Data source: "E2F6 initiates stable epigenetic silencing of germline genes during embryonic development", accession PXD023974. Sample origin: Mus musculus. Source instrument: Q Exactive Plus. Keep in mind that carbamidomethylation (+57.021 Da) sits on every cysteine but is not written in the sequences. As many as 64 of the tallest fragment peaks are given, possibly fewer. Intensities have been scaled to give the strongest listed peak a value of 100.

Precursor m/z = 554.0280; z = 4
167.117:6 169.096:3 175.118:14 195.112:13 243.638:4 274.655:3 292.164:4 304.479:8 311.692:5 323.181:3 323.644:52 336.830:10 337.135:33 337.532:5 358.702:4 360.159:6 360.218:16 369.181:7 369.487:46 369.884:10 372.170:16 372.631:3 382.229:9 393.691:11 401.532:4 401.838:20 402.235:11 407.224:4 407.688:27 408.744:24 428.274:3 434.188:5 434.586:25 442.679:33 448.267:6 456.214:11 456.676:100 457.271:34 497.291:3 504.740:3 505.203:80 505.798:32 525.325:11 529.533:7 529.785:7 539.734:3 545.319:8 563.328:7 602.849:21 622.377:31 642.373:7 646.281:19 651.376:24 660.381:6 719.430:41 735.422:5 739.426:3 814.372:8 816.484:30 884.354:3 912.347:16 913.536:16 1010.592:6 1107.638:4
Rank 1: RRS[Phospho]PS[Phospho]PAPPPPPPPPPPRR - 99%
Mods: phosphorylation on S3 and phosphorylation on S5
Chemical formula: C93H151N31O28P2
Calculated monoisotopic mass: 2212.0820 Da
Matched intensity: 88%
Backbone bonds with an ion: 12 of 18
From protein: Serine/arginine repetitive matrix protein 1 (Srrm1, Q52KI8)
Organism: Mus musculus
Observed mass: 2212.083 Da
Residues whose order the peaks leave open: R1-S5, P6-A7, P17-R18
Marked peaks:
- int(PP-CO), 167.117
- int(PA), 169.096
- y1, 175.118
- int(PP), 195.112
- int(PPP), 292.164
- y5^2+, 311.692
- b5-H3PO4^2+, 323.644
- b8^3+, 337.135
- y9^3+, 337.532
- y6^2+, 360.218
- b9^3+, 369.487
- y10^3+, 369.884
- b6-H3PO4^2+, 372.170
- b5^2+, 372.631
- b3-H3PO4, 382.229
- b10^3+, 401.838
- y11^3+, 402.235
- b7-H3PO4^2+, 407.688
- y7^2+, 408.744
- y3, 428.274
- b11^3+, 434.188
- y12^3+, 434.586
- int(PPPR), 448.267
- b8-H3PO4^2+, 456.214
- b7^2+, 456.676
- y8^2+, 457.271
- b9-H3PO4^2+, 504.740
- b8^2+, 505.203
- y9^2+, 505.798
- y4, 525.325
- prec-H3PO4^4+, 529.533
- prec-H3PO4^4+ isotope, 529.785
- int(PPPPR), 545.319
- y11^2+, 602.849
- y5, 622.377
- int(PPPPPR), 642.373
- b5-H3PO4, 646.281
- y12^2+, 651.376
- y6, 719.430
- y14^2+, 735.422
- b7-H3PO4, 814.372
- y7, 816.484
- a7, 884.354
- b7, 912.347
- y8, 913.536
- y9, 1010.592
- y10, 1107.638